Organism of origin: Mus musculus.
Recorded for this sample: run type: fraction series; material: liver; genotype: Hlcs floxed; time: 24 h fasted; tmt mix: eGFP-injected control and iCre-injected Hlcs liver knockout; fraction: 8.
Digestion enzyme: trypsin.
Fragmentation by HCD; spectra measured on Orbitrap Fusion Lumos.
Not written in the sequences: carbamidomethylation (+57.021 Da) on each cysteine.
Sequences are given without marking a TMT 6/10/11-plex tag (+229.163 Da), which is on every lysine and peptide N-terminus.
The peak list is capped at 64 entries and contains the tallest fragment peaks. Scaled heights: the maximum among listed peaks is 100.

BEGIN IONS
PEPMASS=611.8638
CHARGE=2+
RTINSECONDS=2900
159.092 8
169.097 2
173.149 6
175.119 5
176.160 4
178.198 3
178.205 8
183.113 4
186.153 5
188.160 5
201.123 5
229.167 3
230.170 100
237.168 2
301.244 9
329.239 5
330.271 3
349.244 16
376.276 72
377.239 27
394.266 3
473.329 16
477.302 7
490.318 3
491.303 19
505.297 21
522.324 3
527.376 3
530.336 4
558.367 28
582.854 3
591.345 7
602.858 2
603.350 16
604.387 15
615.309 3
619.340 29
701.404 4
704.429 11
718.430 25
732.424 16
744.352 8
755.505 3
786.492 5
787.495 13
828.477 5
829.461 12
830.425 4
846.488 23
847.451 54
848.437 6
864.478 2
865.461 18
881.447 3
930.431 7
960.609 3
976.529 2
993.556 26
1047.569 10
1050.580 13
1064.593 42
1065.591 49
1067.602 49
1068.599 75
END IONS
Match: FGADINK [70%]; another sequence or form [30%]
Precursor neutral mass: 1221.713 Da
Peak annotations: 230.170 = whole tag, 376.276 = y1, 847.451 = b6, 377.239 = b1, 718.430 = y4, 846.488 = y6, 505.297 = b3, 603.350 = p-NH3 2+, 349.244 = a1, 829.461 = y6-NH3, 477.302 = a3, 828.477 = y6-H2O, 701.404 = y4-NH3, 830.425 = b6-NH3, 490.318 = y2, 602.858 = p-H2O 2+